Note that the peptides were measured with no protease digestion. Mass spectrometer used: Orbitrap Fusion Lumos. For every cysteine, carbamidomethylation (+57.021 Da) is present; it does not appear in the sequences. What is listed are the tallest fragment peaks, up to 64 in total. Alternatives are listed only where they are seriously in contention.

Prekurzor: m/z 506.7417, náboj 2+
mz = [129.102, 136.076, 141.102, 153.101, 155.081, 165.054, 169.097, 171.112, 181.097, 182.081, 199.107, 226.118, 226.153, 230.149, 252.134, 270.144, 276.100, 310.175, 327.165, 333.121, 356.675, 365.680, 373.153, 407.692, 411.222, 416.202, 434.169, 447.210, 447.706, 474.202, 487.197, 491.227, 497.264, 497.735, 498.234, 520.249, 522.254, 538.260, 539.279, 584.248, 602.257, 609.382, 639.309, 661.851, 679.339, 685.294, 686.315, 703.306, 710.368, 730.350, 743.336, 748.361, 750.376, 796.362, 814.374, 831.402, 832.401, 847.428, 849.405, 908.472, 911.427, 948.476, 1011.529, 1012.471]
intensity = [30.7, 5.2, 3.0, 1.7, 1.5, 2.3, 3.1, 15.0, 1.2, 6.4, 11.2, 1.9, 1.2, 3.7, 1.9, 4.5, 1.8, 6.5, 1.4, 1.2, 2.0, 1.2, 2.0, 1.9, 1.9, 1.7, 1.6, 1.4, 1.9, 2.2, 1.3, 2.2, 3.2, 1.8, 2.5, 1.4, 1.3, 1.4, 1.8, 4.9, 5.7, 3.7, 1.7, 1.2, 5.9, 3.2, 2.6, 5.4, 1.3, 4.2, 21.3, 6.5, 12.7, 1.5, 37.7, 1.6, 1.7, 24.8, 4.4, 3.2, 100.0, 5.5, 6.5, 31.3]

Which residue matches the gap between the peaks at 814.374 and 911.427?
A difference of 97.053 is observed; it matches proline (P), residue mass 97.053.

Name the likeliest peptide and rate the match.
TPAGM[Oxidation]QTKY (high)

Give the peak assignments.
136.076 = imm Y, 141.102 = int PA-CO, 169.097 = int PA, 171.112 = a2, 181.097 = b2-H2O, 182.081 = y1, 199.107 = b2, 226.118 = int PAG, 230.149 = int TK, 252.134 = b3-H2O, 270.144 = b3, 276.100 = int M[Oxidation]Q, 310.175 = y2, 327.165 = b4, 333.121 = int GM[Oxidation]Q, 373.153 = int PAGM[Oxidation], 407.692 = y7++, 411.222 = y3, 416.202 = b8++, 434.169 = int GM[Oxidation]QT, 447.210 = y8-H2O++, 447.706 = y8-NH3++, 474.202 = b5, 497.735 = parent-H2O++, 522.254 = y4-NH3, 538.260 = b6-CH4SO, 539.279 = y4, 584.248 = b6-H2O, 602.257 = b6, 639.309 = b7-CH4SO, 679.339 = y6-CH4SO, 685.294 = b7-H2O, 686.315 = y5, 703.306 = b7, 743.336 = y6, 750.376 = y7-CH4SO, 796.362 = y7-H2O, 814.374 = y7, 831.402 = b8, 847.428 = y8-CH4SO, 911.427 = y8, 1012.471 = parent

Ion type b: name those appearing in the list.
b2, b3, b4, b5, b6, b7 and b8.

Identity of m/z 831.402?
m/z 831.402 represents b8, namely the first 8 residues (TPAGMQTK), charge 1+.

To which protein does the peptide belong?
Diamine oxidase [copper-containing] (AOC1, P19801, Homo sapiens), residues 363 to 371.

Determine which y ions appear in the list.
y1, y2, y3, y4, y5, y6, y7 and y8.